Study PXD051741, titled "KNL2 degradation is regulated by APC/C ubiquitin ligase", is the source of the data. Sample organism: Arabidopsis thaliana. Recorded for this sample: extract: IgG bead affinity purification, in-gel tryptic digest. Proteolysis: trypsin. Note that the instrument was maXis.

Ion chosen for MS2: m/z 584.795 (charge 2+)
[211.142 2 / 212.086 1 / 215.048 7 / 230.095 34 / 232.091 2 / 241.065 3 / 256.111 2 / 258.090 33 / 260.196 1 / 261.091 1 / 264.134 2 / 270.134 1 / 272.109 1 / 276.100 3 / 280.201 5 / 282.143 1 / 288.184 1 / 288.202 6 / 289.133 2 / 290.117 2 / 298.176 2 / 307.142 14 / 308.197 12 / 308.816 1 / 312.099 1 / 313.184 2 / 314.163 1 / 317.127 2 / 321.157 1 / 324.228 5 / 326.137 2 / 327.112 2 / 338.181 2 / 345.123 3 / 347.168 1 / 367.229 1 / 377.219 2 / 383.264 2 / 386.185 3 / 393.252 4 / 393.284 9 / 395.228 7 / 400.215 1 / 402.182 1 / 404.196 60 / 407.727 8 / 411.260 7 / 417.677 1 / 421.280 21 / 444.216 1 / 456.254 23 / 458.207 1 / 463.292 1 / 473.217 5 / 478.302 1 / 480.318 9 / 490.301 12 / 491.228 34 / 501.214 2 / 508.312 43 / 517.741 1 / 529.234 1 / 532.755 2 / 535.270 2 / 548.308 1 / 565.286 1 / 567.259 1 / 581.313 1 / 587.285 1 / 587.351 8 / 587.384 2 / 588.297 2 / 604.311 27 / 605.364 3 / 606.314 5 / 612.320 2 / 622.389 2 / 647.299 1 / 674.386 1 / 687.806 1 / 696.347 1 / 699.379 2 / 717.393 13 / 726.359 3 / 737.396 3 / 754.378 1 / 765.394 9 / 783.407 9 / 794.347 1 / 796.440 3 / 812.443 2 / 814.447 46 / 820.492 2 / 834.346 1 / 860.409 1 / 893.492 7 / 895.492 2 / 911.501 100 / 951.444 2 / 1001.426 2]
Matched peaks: y2 +C[Carbamidomethyl]K = 307.142; y3 +P = 404.196; y4 +S = 491.228; y5 +L = 604.311; y6 +I = 717.393; y7 +P = 814.447; y7^2+ = 407.727; y8 +P = 911.501; y8^2+ = 456.254; b2 +[Delta:H(2)C(2)]-AC[Carbamidomethyl] = 258.090; b7 = 765.394; y2-H2O = 289.133; y2-NH3 = 290.117; y3-H2O = 386.185; y4-H2O = 473.217; y5-NH3 = 587.285; y6-H2O = 699.379; y7-H2O = 796.440; y8-H2O = 893.492; a2 = 230.095; a7 = 737.396; int PI = 211.142; int LSP = 298.176; int PPI = 308.197; int PIL = 324.228; int SPC[Carbamidomethyl]-H2O = 327.112; int SPC[Carbamidomethyl] = 345.123; int PILS = 411.260; int PPIL = 421.280; int LSPC[Carbamidomethyl] = 458.207; int PPILS = 508.312; int PPILSP = 605.364
Peptide: [Delta:H(2)C(2)]-AC[Carbamidomethyl]PPILSPC[Carbamidomethyl]K
Est. probability: 90%
Modifications: an acetaldehyde adduct on the N-terminus, carbamidomethylation on C2 and carbamidomethylation on C9; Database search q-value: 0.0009; Measured neutral mass: 1167.575 Da